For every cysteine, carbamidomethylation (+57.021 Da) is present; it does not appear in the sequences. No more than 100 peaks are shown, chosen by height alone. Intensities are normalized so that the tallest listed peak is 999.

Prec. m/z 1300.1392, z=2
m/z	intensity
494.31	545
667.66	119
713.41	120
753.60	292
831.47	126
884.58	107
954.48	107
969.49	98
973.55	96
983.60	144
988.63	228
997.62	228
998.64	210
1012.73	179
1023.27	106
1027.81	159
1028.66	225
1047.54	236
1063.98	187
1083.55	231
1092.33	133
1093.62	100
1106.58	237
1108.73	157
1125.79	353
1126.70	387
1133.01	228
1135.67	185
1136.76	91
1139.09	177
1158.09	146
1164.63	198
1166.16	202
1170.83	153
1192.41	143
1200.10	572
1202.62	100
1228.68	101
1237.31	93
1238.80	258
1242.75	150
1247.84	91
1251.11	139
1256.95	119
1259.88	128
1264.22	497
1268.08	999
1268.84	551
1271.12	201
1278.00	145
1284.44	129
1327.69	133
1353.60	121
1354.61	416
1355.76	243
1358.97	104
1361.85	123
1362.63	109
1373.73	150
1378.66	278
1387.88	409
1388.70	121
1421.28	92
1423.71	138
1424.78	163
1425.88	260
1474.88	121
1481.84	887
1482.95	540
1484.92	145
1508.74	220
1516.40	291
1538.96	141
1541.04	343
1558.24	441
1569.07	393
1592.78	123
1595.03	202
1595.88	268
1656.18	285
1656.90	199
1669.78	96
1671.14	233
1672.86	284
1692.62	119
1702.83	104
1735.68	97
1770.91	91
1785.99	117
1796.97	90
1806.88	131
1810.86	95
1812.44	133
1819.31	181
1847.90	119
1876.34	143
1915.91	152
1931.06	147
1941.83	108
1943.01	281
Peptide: VTSEGALAEM[Oxidation]LGADLQMLSGDPHLK (0.99)
Mods: oxidation on M10
Calculated mass: 2598.2669 Da
Mass error: -1.2 ppm
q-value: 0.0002
Precursor neutral mass: 2598.264 Da
Ion assignments:
1481.84	y14
1200.10	y23^2
494.31	y4
1482.95	y14 isotope
1125.79	y10
753.60	y7
1238.80	y11
997.62	y9
1595.03	y15
1424.78	y13
1108.73	y10-NH3
1092.33	y21^2
1361.85	b14
1474.88	b15
1228.68	b13-H2O

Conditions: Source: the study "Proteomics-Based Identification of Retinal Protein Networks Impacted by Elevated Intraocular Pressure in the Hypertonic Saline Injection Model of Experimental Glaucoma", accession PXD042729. Sample origin: Rattus norvegicus. The study asks how elevated intraocular pressure changes the retina proteome in a rat model of glaucoma. Ocular hypertension was induced in male retired breeder Brown Norway rats by hypertonic saline injection into an episcleral vein, and retinae were collected three weeks later. These were compared with normotensive control retinae by label-free shotgun proteomics, with selected proteins verified by targeted PRM. Experimental condition: strain: Brown Norway; material: retina. Protease used: trypsin. For these measurements the instrument was LTQ Orbitrap Velos. Fragments were measured at unit resolution, so match them within 0.5 m/z.